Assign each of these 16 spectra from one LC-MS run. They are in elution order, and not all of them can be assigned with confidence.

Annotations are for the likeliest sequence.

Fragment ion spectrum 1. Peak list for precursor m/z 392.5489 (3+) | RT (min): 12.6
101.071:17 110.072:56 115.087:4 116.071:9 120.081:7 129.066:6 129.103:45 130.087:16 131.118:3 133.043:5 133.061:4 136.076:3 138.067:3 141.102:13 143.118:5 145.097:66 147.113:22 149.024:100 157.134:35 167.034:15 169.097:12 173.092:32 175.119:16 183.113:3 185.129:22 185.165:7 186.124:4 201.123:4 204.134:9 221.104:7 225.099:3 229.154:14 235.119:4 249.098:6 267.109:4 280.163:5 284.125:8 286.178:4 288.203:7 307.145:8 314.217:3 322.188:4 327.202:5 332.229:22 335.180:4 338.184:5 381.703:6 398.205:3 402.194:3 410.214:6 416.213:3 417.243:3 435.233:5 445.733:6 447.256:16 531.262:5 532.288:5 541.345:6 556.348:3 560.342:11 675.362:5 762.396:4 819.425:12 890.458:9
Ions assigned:
147.113  y1 +K
332.229  y2 +K(cam)
447.256  y3 +D
560.342  y4 +I
675.362  y5 +D
338.184  y5^2
762.396  y6 +S
381.703  y6^2
819.425  y7 +G
410.214  y7^2
890.458  y8 +A
445.733  y8^2
173.092  b2 +TA
286.178  b3 +L
129.103  y1-H2O
130.087  y1-NH3
314.217  y2-H2O
145.097  a2
Possible sequences:
- TALAGSDIDK(cam)K 75%
- anything else 25%

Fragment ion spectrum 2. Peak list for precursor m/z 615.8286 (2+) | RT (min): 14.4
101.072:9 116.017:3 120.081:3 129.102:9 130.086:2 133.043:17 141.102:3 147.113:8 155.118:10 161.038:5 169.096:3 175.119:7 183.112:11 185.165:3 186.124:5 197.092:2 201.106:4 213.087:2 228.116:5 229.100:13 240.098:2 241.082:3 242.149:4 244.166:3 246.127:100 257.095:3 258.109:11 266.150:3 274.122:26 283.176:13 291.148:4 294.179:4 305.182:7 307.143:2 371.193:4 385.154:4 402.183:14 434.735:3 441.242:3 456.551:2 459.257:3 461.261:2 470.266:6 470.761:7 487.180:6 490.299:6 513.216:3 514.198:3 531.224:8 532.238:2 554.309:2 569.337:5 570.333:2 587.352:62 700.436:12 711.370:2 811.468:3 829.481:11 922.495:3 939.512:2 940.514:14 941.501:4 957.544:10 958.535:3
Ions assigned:
147.113  y1 +K
305.182  y3 +GT
490.299  y4 +K(cam)
587.352  y5 +P
294.179  y5^2
700.436  y6 +I
829.481  y7 +E
957.544  y8 +Q
274.122  b2 +C(cam)L
402.183  b3 +Q
531.224  b4 +E
129.102  y1-H2O
130.086  y1-NH3
569.337  y5-H2O
811.468  y7-H2O
940.514  y8-NH3
470.266  y8-H2O^2
470.761  y8-NH3^2
385.154  b3-NH3
513.216  b4-H2O
514.198  b4-NH3
133.043  a1
246.127  a2
240.098  internal QE-H2O
242.149  internal LQ
258.109  internal QE
283.176  internal PK(cam)
371.193  internal LQE
441.242  internal PK(cam)GT
101.072  immonium Q
Possible sequences:
- C(cam)LQEIPK(cam)GTK 75%
- anything else 25%

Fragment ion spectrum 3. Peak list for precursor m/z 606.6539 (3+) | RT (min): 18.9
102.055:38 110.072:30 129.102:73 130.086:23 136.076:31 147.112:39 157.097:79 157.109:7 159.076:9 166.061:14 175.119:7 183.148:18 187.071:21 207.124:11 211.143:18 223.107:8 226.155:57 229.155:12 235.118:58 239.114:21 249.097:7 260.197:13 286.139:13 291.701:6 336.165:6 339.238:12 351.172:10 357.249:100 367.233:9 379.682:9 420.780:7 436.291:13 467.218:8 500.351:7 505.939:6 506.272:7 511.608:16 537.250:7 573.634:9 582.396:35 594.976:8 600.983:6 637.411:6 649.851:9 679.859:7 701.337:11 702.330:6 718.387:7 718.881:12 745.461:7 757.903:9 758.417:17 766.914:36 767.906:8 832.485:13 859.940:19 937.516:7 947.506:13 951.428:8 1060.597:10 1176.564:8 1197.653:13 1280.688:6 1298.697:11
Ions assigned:
147.112  y1 +K
260.197  y2 +L
357.249  y3 +P
582.396  y5 +PK
291.701  y5^2
745.461  y6 +Y
832.485  y7 +S
947.506  y8 +D
1060.597  y9 +L
1197.653  y10 +H
1298.697  y11 +T
649.851  y11^2
718.387  y12^2 +H
766.914  y13^2 +P
511.608  y13^3
859.940  y15^2 +GE
573.634  y15^3
157.097  b2 +VG
286.139  b3 +E
379.682  b7^2
537.250  b10^2 +LDS
130.086  y1-NH3
339.238  y3-H2O
1280.688  y11-H2O
757.903  y13-H2O^2
129.102  a2
600.983  precursor-NH3^3
159.076  internal GE-CO
183.148  internal PL-CO
187.071  internal GE
207.124  internal PH-CO
211.143  internal PL
226.155  internal PK
235.118  internal PH
239.114  internal HT
336.165  internal PHT
436.291  internal PKPL
701.337  internal PHTHLD
102.055  immonium E
110.072  immonium H
136.076  immonium Y
Possible sequences:
- VGEPHTHLDSYPKPLK 75%
- anything else 25%

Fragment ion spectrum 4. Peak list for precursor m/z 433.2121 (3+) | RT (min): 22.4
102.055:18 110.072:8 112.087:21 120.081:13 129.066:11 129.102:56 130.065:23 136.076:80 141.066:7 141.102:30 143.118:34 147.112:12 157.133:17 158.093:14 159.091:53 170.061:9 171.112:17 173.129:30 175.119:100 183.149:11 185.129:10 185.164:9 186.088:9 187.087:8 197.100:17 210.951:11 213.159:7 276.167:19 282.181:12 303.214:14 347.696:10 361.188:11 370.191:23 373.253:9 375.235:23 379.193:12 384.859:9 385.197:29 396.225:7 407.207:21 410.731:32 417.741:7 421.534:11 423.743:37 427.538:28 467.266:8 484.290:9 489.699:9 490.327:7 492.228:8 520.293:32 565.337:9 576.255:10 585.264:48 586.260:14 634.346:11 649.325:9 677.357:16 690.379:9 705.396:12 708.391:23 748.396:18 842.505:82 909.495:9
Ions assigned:
175.119  y1 +R
303.214  y2 +K
370.191  y6^2
492.228  y8^2 +ED
585.264  y9^2 +W
158.093  b2^2 +KW
361.188  y6-H2O^2
576.255  y9-H2O^2
489.699  b8-NH3^2
427.538  precursor-NH3^3
102.055  immonium E
112.087  immonium R-NH3
159.091  immonium W
Possible sequences:
- KWEDIGLDKR with a calcium ion in place of two protons (+37.947 Da); the site is not settled 90%

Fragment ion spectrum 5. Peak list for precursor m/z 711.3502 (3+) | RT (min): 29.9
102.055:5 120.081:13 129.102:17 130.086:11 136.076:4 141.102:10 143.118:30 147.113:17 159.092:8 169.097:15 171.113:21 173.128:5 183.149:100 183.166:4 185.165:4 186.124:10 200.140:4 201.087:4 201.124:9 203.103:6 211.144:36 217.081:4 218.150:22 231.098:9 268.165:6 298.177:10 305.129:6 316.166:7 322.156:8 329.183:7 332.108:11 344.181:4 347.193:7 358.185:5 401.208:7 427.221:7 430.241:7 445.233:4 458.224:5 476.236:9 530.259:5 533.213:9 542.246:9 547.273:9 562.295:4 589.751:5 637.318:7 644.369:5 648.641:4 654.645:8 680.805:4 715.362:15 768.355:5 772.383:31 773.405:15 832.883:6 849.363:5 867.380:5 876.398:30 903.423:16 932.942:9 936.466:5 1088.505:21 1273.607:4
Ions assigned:
147.113  y1 +K
218.150  y2 +A
347.193  y3 +E
476.236  y4 +E
547.273  y5 +A
715.362  y7 +PA
358.185  y7^2
772.383  y8 +G
903.423  y9 +M
1088.505  y11 +GQ
637.318  y12^2 +K(cam)
768.355  y14^2 +DF
832.883  y15^2 +E
876.398  y16^2 +S
932.942  y17^2 +L
654.645  y18^3 +P
171.113  b2 +VA
268.165  b3 +P
129.102  y1-H2O
130.086  y1-NH3
200.140  y2-H2O
201.124  y2-NH3
329.183  y3-H2O
458.224  y4-H2O
143.118  a2
141.102  internal AP-CO
169.097  internal AP
183.149  internal PL-CO
201.087  internal AE
211.144  internal PL
217.081  internal SE
298.177  internal PLS
332.108  internal SED
427.221  internal PLSE
542.246  internal PLSED
102.055  immonium E
120.081  immonium F
Possible sequences:
- VAPLSEDFK(cam)GQMGPAAEEAK 75%
- anything else 25%

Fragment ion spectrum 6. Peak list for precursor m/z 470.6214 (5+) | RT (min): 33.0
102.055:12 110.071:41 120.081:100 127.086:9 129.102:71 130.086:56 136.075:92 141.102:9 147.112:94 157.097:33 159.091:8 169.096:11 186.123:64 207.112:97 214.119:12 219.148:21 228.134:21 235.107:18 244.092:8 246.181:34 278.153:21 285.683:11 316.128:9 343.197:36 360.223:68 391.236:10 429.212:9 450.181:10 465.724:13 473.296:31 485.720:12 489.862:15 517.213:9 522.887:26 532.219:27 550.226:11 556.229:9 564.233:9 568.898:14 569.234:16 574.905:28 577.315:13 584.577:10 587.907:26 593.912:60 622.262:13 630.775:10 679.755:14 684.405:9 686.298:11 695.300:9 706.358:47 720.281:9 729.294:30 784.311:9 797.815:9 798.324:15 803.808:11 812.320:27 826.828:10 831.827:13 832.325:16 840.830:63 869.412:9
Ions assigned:
147.112  y1 +K
246.181  y2 +V
360.223  y3 +N
285.683  y5^2 +PL
684.405  y7 +GG
695.300  y13^2
157.097  b2 +VG
130.086  y1-NH3
343.197  y3-NH3
686.298  y13-H2O^2
129.102  a2
102.055  immonium E
110.071  immonium H
120.081  immonium F
Possible sequences:
- VGSNENIFVESQDHAGGPLNVK, carrying a calcium ion in place of two protons (+37.947 Da) at an undetermined site 40%
- anything else 60%

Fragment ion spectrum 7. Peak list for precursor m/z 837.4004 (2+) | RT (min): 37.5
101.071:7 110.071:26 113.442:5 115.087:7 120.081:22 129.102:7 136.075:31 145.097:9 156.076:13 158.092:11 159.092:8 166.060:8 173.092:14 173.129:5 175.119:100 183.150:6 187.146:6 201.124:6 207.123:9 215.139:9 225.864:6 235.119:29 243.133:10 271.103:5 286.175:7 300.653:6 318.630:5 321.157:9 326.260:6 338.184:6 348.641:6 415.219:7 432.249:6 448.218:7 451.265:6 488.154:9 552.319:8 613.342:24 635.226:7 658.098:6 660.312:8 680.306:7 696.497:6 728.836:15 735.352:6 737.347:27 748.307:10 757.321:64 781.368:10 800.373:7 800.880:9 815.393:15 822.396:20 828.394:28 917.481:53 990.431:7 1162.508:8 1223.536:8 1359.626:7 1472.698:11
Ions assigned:
175.119  y1 +R
338.184  y2 +Y
451.265  y3 +L
552.319  y4 +T
917.481  y7 +FAF
737.347  y12^2
201.124  b2 +LS
757.321  b7
1223.536  b11
158.092  y1-NH3
321.157  y2-NH3
1359.626  y11-NH3
680.306  y11-NH3^2
728.836  y12-NH3^2
660.312  b12-NH3^2
173.129  a2
828.394  precursor-H2O^2
187.146  internal TL-CO
207.123  internal PH-CO
215.139  internal TL
235.119  internal PH
110.071  immonium H
120.081  immonium F
136.075  immonium Y
Possible sequences:
- LSPHNADFAFTLYR with a sodium ion in place of a proton (+21.982 Da); the site is not settled 40%
- anything else 60%

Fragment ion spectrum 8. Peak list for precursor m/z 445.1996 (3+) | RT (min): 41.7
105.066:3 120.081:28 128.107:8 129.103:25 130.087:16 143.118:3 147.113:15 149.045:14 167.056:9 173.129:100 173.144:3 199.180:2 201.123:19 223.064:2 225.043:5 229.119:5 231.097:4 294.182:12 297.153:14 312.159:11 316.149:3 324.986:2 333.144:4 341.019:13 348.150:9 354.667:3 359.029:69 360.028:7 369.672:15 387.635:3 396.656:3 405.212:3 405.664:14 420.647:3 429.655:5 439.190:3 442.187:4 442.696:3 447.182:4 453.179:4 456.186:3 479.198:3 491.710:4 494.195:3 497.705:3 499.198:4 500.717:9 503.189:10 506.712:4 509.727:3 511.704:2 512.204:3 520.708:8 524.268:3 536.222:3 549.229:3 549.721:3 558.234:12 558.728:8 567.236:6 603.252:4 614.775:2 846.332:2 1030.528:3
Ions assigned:
147.113  y1 +K
294.182  y2 +F
524.268  y4 +TE
453.179  y7^2 +LD(ca)D
509.727  y8^2 +L
567.236  y9^2 +D
201.123  b2 +SI
316.149  b3 +D
129.103  y1-H2O
130.087  y1-NH3
405.212  y3-H2O
387.635  y6-H2O^2
500.717  y8-H2O^2
558.234  y9-H2O^2
558.728  y9-NH3^2
614.775  y10-H2O^2
173.129  a2
439.190  precursor-H2O^3
229.119  internal ID
231.097  internal TE
120.081  immonium F
Possible sequences:
- SIDLLDDTEFK and a calcium ion in place of two protons (+37.947 Da), position not fixed by the fragments 90%

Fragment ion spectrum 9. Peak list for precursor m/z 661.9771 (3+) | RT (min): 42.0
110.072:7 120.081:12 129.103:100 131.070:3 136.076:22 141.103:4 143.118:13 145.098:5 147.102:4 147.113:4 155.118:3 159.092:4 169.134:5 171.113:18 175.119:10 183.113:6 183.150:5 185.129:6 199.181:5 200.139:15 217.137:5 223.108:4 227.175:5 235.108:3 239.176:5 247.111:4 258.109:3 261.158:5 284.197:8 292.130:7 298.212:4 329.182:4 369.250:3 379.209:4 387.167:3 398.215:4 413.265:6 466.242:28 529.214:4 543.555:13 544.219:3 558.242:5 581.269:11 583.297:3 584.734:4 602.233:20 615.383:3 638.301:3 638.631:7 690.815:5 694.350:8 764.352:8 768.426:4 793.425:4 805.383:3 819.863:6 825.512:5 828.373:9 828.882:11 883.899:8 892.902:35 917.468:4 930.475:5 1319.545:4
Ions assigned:
175.119  y1 +R
379.209  y3 +FG
466.242  y4 +S
581.269  y5 +D
694.350  y6 +I
584.734  y9^2 +YC(cam)E(na)
690.815  y11^2 +LV
764.352  y12^2 +F
828.373  y13^2 +Q
892.902  y14^2 +E
638.301  y15^3 +K
200.139  b2 +AK
329.182  b3 +E
819.863  y13-NH3^2
883.899  y14-H2O^2
183.113  b2-NH3
292.130  internal SFG
120.081  immonium F
136.076  immonium Y
638.631  y15^3 isotope
828.882  y13^2 isotope
Possible sequences:
- AKEQFLVYC(cam)EIDSFGR + a sodium ion in place of a proton (+21.982 Da) (site open) 90%

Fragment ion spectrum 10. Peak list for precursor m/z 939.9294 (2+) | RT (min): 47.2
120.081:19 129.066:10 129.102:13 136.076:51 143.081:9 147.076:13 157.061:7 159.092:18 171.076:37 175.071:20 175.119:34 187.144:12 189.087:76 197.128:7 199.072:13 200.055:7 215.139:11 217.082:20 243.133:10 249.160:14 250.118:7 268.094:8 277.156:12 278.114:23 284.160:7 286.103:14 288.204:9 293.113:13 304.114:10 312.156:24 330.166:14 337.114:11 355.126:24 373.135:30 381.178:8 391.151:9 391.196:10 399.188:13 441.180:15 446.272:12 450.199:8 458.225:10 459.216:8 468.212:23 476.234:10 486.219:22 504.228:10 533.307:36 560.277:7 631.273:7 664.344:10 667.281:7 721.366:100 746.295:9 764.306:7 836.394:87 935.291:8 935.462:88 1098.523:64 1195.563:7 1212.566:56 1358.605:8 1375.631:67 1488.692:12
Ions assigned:
175.119  y1 +R
288.204  y2 +L
446.272  y4 +SA
533.307  y5 +S
664.344  y6 +M
721.366  y7 +G
836.394  y8 +D
935.462  y9 +V
1098.523  y10 +Y
1212.566  y11 +N
1375.631  y12 +Y
175.071  b2 +SS
504.228  b5 +N(deam)TI
1358.605  y12-NH3
157.061  b2-H2O
373.135  b4-H2O
486.219  b5-H2O
764.306  b7-NH3
147.076  a2
476.234  a5
187.144  internal TI-CO
189.087  internal N(deam)T-CO
197.128  internal TI-H2O
199.072  internal N(deam)T-H2O
215.139  internal TI
217.082  internal N(deam)T
249.160  internal IY-CO
250.118  internal YN-CO
277.156  internal IY
278.114  internal YN
286.103  internal SN(deam)T-H2O
304.114  internal SN(deam)T
312.156  internal N(deam)TI-H2O
330.166  internal N(deam)TI
391.196  internal IYN
441.180  internal YNY
136.076  immonium Y
Possible sequences:
- SSN(deam)TIYNYVDGMSSALR 98%
Molecular formula: C79H123N21O30S | Calculated monoisotopic mass: 1877.8465 Da | Stretches of unproven order: N3-I5, S14-A15

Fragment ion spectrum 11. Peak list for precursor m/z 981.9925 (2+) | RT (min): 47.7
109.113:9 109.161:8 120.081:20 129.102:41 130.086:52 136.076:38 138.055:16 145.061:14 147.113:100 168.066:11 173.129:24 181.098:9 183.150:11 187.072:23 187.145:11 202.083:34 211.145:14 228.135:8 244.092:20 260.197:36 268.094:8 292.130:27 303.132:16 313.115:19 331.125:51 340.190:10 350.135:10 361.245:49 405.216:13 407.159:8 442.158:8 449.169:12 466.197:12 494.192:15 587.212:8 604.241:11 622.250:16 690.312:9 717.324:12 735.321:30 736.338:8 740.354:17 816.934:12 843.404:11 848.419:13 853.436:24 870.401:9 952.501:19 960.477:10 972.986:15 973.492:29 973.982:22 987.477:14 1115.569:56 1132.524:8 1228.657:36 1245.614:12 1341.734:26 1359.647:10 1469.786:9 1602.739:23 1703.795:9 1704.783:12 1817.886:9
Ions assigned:
147.113  y1 +K
260.197  y2 +I
361.245  y3 +T
740.354  y6 +NQD(na)
853.436  y7 +L
952.501  y8 +V
1115.569  y9 +Y
1228.657  y10 +I
1341.734  y11 +L
1469.786  y12 +Q
816.934  y13^2 +Y
145.061  b2 +SG
202.083  b3 +G
331.125  b4 +E
494.192  b5 +Y
622.250  b6 +Q
735.321  b7 +L
848.419  b8 +I
1602.739  b14
1703.795  b15 +T
129.102  y1-H2O
130.086  y1-NH3
313.115  b4-H2O
604.241  b6-H2O
717.324  b7-H2O
303.132  a4
972.986  precursor-H2O^2
973.492  precursor-NH3^2
187.072  internal GE
228.135  internal LN
244.092  internal GGE
292.130  internal YQ
350.135  internal GEY
405.216  internal YQL
407.159  internal GGEY
136.076  immonium Y
Possible sequences:
- SGGEYQLIYVLNQDTIK and a sodium ion in place of a proton (+21.982 Da), position not fixed by the fragments 90%

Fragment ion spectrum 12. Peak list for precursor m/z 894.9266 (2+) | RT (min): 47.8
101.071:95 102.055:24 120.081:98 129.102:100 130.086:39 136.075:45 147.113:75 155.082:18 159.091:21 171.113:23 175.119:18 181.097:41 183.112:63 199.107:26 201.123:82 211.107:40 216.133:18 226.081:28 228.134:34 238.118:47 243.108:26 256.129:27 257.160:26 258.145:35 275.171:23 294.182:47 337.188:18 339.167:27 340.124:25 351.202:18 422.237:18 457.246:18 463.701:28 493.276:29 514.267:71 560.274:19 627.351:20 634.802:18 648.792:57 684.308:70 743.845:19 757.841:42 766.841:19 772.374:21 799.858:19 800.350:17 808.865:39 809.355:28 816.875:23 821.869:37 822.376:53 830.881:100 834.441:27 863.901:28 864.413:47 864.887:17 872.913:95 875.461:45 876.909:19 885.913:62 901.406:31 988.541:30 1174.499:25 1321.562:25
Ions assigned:
147.113  y1 +K
275.171  y2 +Q
422.237  y3 +F
493.276  y4 +A
901.406  y7 +IQE(ca)
1174.499  y10 +SAD
1321.562  y11 +F
171.113  b2 +LG
129.102  y1-H2O
130.086  y1-NH3
257.160  y2-H2O
258.145  y2-NH3
351.202  b4-H2O
885.913  precursor-H2O^2
238.118  internal GPT-H2O
256.129  internal GPT
101.071  immonium Q
120.081  immonium F
Possible sequences:
- LGPTVFSADIQEAFQK plus a calcium ion in place of two protons (+37.947 Da), site not determined 90%

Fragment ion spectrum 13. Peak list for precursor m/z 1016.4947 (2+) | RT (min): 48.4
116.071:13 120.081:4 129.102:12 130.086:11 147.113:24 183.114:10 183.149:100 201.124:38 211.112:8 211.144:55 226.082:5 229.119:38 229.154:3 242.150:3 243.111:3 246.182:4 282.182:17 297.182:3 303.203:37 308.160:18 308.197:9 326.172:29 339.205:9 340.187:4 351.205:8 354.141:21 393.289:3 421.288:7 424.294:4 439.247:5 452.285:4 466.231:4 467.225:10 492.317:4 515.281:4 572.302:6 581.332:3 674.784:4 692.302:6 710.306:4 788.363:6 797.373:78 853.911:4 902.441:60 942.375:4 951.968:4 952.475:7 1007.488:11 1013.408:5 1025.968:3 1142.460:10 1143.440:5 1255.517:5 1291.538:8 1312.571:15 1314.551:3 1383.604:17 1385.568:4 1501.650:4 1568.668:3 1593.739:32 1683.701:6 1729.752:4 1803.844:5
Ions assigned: nothing assigned
Possible sequences: none found

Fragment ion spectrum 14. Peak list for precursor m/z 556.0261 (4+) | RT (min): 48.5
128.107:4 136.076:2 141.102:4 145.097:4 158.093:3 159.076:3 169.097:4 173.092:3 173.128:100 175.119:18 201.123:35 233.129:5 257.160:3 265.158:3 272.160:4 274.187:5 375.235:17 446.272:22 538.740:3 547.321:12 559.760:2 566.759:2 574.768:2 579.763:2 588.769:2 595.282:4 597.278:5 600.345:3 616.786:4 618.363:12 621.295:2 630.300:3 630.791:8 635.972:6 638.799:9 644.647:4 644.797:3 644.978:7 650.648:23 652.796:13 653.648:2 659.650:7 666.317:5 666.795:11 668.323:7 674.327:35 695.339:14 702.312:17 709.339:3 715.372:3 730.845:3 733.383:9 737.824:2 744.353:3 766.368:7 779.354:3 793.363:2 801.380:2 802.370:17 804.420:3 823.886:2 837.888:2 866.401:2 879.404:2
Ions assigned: nothing assigned
Possible sequences: no confident match

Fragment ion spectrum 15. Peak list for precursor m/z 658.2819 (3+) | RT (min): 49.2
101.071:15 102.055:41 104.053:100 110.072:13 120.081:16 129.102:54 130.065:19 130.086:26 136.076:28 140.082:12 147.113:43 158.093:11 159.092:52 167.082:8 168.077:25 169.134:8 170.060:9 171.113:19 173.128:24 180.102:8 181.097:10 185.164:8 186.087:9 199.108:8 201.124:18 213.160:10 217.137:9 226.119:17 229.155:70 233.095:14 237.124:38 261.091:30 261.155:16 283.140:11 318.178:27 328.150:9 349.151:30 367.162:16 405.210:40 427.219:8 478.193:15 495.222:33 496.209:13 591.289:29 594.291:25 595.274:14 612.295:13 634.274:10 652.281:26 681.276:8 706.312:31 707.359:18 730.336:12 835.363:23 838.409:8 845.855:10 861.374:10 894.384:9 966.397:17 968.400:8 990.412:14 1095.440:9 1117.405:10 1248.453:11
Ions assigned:
147.113  y1 +K
261.155  y2 +N
318.178  y3 +G
405.210  y4 +S
591.289  y5 +W
706.312  y6 +D
835.363  y7 +E
966.397  y8 +M
1117.405  y9 +E(na)
1248.453  y10 +M
681.276  y11^2 +L
845.855  y14^2 +TEV
894.384  y15^2 +P
186.087  b2 +QG
283.140  b3 +P
612.295  b6 +TEV
129.102  y1-H2O
130.086  y1-NH3
168.077  b2-H2O
367.162  b4-NH3
495.222  b5-H2O
496.209  b5-NH3
594.291  b6-H2O
595.274  b6-NH3
838.409  b8-H2O
990.412  b9-NH3
101.071  a1
158.093  a2
652.281  precursor-H2O^3
171.113  internal PT-CO
181.097  internal PT-H2O
185.164  internal VL-CO
199.108  internal PT
213.160  internal VL
233.095  internal ME-CO
261.091  internal ME
328.150  internal PTE
427.219  internal PTEV
102.055  immonium E
104.053  immonium M
159.092  immonium W
Possible sequences:
- QGPTEVLMEMEDWSGNK + a sodium ion in place of a proton (+21.982 Da) (site open) 90%

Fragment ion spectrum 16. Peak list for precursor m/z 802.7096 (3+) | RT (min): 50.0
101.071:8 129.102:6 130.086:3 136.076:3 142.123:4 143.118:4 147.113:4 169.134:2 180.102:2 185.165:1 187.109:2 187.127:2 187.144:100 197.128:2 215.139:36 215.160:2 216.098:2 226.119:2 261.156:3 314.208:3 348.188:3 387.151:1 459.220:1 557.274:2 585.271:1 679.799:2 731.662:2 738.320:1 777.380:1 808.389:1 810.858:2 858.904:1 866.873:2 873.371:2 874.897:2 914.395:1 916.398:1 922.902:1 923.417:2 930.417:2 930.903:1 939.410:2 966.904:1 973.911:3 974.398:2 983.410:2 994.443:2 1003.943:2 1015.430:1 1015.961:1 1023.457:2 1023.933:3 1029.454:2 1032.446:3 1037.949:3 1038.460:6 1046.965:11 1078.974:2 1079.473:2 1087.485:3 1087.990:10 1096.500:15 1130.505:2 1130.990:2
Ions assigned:
147.113  y1 +K
261.156  y2 +N
348.188  y3 +S
974.398  y8
1087.485  y9 +L
874.897  y14^2
939.410  y15^2 +E
1046.965  y17^2 +SQ
1096.500  y18^2 +V
215.139  b2 +TI
314.208  b3 +V
129.102  y1-H2O
130.086  y1-NH3
930.417  y15-H2O^2
930.903  y15-NH3^2
994.443  y16-H2O^2
1037.949  y17-H2O^2
1038.460  y17-NH3^2
1087.990  y18-NH3^2
197.128  b2-H2O
187.144  a2
187.109  internal VS
216.098  internal SQ
387.151  internal QEE
101.071  immonium Q
136.076  immonium Y
Possible sequences:
- TIVSQEEQIYQLQSMLESNK, carrying a calcium ion in place of two protons (+37.947 Da) at an undetermined site 40%
- anything else 60%

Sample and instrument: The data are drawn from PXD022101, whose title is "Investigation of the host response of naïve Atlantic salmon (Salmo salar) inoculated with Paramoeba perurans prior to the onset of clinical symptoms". The sample derives from Salmo salar. Conditions of this sample: material: blood serum. Proteins were digested with trypsin. Acquisition: HCD on Q Exactive.